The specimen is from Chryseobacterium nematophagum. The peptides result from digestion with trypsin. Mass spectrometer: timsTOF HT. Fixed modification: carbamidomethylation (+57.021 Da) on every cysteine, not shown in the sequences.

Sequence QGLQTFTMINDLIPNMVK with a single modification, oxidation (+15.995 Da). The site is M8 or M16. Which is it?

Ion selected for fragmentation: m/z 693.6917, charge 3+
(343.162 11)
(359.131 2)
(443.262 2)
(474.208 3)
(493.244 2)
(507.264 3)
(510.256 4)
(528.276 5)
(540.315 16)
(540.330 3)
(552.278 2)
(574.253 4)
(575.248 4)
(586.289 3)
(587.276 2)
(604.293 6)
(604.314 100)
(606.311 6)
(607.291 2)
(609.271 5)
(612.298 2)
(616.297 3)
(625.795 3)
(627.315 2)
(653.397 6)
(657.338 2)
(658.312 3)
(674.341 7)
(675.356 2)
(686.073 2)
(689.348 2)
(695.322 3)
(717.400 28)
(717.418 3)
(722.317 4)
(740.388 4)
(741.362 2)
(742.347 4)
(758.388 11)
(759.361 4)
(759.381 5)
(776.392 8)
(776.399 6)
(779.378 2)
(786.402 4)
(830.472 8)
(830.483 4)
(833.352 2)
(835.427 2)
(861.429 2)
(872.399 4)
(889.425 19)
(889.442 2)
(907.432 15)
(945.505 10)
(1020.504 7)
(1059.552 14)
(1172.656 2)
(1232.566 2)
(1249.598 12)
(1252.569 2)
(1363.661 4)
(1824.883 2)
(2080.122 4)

QGLQTFTMINDLIPNM(+15.99)VK, modified at M16. The fragment evidence, y5 at 604.314, y6 at 717.400 and b8 at 907.432, agrees with M16 but not with M8.

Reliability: 99%
Peak assignments:
mz,ion
604.314,y5
717.400,y6
889.425,b8-H2O
540.315,y5-CH4SO
907.432,b8
1059.552,y9
1249.598,b11
758.388,b7-H2O
343.162,internal-IND
945.505,y8
776.392,b7
1020.504,b9
653.397,y6-CH4SO
776.399,y13^2
528.276,b5
759.361,b7-NH3
830.483,y7
658.312,b6-NH3
507.264,y4
443.262,y4-CH4SO
675.356,b6
587.276,y5-NH3
1172.656,y10
1232.566,b11-NH3
657.338,b6-H2O